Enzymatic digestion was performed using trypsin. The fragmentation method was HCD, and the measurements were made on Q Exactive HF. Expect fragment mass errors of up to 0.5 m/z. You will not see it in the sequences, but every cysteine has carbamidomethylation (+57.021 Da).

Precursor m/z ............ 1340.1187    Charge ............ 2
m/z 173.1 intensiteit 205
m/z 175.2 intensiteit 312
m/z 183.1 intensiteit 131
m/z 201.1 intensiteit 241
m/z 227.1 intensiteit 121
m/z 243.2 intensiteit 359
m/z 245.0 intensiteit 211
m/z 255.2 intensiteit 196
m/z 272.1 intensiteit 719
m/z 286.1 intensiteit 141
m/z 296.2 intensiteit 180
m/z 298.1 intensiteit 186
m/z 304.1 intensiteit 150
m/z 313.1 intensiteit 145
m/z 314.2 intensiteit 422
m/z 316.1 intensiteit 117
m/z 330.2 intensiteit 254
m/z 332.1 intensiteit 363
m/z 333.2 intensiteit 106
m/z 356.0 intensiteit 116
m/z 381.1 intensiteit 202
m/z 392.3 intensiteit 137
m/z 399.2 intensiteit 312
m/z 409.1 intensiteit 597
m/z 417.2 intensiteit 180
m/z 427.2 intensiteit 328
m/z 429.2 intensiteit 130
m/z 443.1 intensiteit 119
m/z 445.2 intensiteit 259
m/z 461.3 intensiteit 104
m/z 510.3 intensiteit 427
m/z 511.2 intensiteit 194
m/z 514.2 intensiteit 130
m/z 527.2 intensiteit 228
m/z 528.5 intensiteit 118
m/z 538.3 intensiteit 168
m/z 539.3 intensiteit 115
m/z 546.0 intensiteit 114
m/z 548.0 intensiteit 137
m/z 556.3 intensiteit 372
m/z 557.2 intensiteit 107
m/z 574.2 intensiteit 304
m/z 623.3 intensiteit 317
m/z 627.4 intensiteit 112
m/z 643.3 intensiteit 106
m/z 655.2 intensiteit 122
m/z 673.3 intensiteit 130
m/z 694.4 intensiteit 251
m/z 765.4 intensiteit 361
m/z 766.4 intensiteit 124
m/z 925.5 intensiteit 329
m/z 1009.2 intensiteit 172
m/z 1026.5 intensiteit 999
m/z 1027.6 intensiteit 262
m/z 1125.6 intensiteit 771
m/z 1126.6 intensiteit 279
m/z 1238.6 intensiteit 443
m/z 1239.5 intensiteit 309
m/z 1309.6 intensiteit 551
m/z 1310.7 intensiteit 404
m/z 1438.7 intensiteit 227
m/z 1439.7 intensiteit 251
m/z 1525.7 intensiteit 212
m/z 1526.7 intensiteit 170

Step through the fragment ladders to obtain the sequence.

The uncharged mass of the precursor at m/z 1340.1187 (2+) is 2678.223 Da.

Series: y; read from: C-terminus; start: water plus a proton (19.018):
y1 175.2: +156.2 = R
y2 272.1: +96.9 = P
y3 409.1: +137.0 = H
y4 510.3: +101.2 = T
y5 623.3: +113.0 = L/I
y6 694.4: +71.1 = A
y7 765.4: +71.0 = A
y8 925.5: +160.1 = C(+57.02)
y9 1026.5: +101.0 = T
y10 1125.6: +99.1 = V
y11 1238.6: +113.0 = L/I
y12 1309.6: +71.0 = A
y13 1438.7: +129.1 = E
y14 1525.7: +87.0 = S
The last y ion falls 1153.5 short of MH+, which corresponds to a gap, left open

For the b series, read from the N-terminus and start from a proton (1.007):
b2 245.0: +244.0 = a gap that may be D + E, or F + P, or L/I + M, or M(+15.99) + P (this step gives no order)
b3 332.1: +87.1 = S
b4 445.2: +113.1 = L/I
b5 574.2: +129.0 = E
b6 673.3: +99.1 = V

The complement of y 1525.7 lies 481.2 from b 673.3: a gap, left open

Putting the steps together: [244.0 Da]SLEV[481.2 Da]SEALVTCAALTHPR. This is not a full sequence. Read L as L or I.

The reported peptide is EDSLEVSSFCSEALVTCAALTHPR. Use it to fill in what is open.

Gap 244.0 -> ED (244.070)
Gap 481.2 -> SSFC(+57.02) (481.163)
Calculated mass 2678.232 Da; observed 2678.223 Da.

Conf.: 0.99
Peak labels: y1 at 175.2 | b2-H2O at 227.1 | b2 at 245.0 | y2-NH3 at 255.2 | y2 at 272.1 | a3 at 304.1 | b3-H2O at 314.2 | b3 at 332.1 | y3-NH3 at 392.3 | y3 at 409.1 | a4 at 417.2 | b4-H2O at 427.2 | b4 at 445.2 | y4 at 510.3 | y4 M+1 at 511.2 | b5-H2O at 556.3 | b5-H2O M+1 at 557.2 | b5 at 574.2 | y5 at 623.3 | b6-H2O or y12++ at 655.2 | b6 at 673.3 | y6 at 694.4 | y7 at 765.4 | y7 M+1 at 766.4 | y8 at 925.5 | y9 at 1026.5 | y9 M+1 at 1027.6 | y10 at 1125.6 | y10 M+1 at 1126.6 | y11 at 1238.6 | y11 M+1 at 1239.5 | y12 at 1309.6 | y12 M+1 at 1310.7 | y13 at 1438.7 | y13 M+1 at 1439.7 | y14 at 1525.7 | y14 M+1 at 1526.7